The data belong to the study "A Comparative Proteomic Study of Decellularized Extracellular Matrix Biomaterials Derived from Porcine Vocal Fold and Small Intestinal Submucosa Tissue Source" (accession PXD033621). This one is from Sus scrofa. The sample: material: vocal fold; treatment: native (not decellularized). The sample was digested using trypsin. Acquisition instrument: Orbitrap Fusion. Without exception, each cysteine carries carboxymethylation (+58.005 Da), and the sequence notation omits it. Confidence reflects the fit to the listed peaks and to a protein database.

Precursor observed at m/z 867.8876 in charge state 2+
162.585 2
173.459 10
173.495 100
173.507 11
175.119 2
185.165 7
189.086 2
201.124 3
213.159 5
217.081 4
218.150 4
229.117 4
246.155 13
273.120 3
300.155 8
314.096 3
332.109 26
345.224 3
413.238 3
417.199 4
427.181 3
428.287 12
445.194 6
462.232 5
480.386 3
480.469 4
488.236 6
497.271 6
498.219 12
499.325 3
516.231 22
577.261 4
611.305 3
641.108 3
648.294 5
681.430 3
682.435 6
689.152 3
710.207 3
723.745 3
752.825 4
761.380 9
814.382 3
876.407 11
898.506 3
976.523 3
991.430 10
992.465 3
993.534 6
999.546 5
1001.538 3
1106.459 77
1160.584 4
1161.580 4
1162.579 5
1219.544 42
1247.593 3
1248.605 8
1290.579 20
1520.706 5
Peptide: SEDLAIN[+0.9840]DDLADTDAR
Probability: 99%
Modified residues: deamidation on N7
Error: +0.9 ppm
Cleavages seen: 13 of 15
What each peak is:
m/z 1106.459: y10
m/z 1219.544: y11
m/z 332.109: b3
m/z 516.231: b5
m/z 1290.579: y12
m/z 246.155: y2
m/z 498.219: b5-H2O
m/z 876.407: y8
m/z 991.430: y9
m/z 761.380: y7
m/z 300.155: int(DLA)
m/z 488.236: a5
m/z 445.194: b4
m/z 648.294: y6
m/z 462.232: y4
m/z 217.081: b2
m/z 577.261: y5
m/z 417.199: a4
m/z 229.117: int(DL)
m/z 427.181: b4-H2O
m/z 611.305: b6-H2O
m/z 413.238: int(DLAI)
m/z 314.096: b3-H2O
m/z 201.124: int(DL-CO)
m/z 175.119: y1
m/z 189.086: a2